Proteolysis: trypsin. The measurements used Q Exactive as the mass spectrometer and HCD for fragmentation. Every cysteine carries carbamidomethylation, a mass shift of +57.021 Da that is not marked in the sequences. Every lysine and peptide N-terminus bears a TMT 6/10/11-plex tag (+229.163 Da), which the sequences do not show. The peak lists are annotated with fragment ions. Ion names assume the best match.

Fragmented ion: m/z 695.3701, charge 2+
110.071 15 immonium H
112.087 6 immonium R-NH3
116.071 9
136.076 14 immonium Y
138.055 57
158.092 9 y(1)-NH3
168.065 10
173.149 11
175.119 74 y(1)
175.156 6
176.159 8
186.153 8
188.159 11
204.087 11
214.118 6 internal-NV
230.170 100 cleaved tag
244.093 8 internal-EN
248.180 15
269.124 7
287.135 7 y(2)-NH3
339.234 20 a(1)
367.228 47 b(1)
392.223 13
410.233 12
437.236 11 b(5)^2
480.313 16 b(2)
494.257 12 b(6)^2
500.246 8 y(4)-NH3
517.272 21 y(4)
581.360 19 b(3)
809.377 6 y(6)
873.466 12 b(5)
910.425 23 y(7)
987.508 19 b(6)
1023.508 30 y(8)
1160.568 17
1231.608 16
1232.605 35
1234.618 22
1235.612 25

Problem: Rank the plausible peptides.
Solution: HLTYENVER
Match confidence: very high, 99%

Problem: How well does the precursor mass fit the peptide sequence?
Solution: The theoretical value, m/z 695.3698, yields a relative error of +0.4 ppm.

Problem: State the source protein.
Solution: Ras-related protein Rab-11B (Rab11b, P46638), residues 96 to 104; the same sequence is also encoded elsewhere (other genes: 1).

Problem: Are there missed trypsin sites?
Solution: No.